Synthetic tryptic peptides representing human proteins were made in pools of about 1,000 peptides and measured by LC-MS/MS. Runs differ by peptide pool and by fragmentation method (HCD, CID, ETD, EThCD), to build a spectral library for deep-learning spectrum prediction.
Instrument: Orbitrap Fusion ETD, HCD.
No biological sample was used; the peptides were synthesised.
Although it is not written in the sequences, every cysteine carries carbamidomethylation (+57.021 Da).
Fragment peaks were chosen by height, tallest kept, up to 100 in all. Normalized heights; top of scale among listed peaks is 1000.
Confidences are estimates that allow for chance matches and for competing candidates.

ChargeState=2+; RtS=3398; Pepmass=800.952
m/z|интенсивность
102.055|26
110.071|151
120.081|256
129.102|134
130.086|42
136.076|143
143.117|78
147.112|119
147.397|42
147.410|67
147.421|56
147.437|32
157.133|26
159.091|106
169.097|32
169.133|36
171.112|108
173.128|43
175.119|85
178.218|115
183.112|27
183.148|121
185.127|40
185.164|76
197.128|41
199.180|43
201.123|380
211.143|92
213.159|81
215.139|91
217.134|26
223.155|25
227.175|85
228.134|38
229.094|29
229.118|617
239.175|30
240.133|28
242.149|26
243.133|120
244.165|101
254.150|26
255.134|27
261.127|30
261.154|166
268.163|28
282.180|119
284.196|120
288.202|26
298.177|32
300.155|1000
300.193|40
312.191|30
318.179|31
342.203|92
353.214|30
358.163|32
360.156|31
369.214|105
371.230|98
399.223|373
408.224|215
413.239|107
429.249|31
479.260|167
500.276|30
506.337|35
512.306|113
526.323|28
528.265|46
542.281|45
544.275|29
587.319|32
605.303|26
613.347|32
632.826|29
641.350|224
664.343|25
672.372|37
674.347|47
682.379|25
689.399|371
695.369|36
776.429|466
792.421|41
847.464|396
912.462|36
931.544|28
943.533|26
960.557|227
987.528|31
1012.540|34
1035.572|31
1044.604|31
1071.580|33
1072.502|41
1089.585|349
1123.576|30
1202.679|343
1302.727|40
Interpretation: DLAVLELASPLAFNK [very strong]
Modified residues: none
Chemical formula: C74H121N17O22
Theoretical neutral mass: 1599.8872 Da
Explained intensity: 75%
Bonds covered: 12 of 14
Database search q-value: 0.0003
Neutral mass: 1599.889 Da
Cleavage: one end was not made by the enzyme
Peak assignments: 102.06 is imm. E; 120.08 is imm. F; 129.10 is y1-H2O+; 130.09 is y1-NH3+; 143.12 is internal AV-CO; 147.11 is y1+; 157.13 is internal LA-CO; 171.11 is internal AV; 183.15 is internal PL-CO; 185.13 is internal LA; 185.16 is internal VL-CO; 201.12 is a2+; 211.14 is internal PL; 213.16 is internal VL; 215.14 is internal LE-CO; 229.12 is b2+; 243.13 is internal LE; 261.15 is y2+; 282.18 is internal PLA; 284.20 is internal LAV; 298.18 is internal SPL; 300.16 is b3+; 342.20 is internal VLE; 369.21 is internal LASP; 371.23 is a4+; 399.22 is b4+; 408.22 is y3+; 413.24 is internal AVLE; 429.25 is internal PLAF; 479.26 is y4+; 512.31 is b5+; 613.35 is a6+; 641.35 is b6+; 672.37 is y6-NH3+; 689.40 is y6+; 776.43 is y7+; 847.46 is y8+; 960.56 is y9+; 1071.58 is y10-H2O+; 1089.59 is y10+; 1202.68 is y11+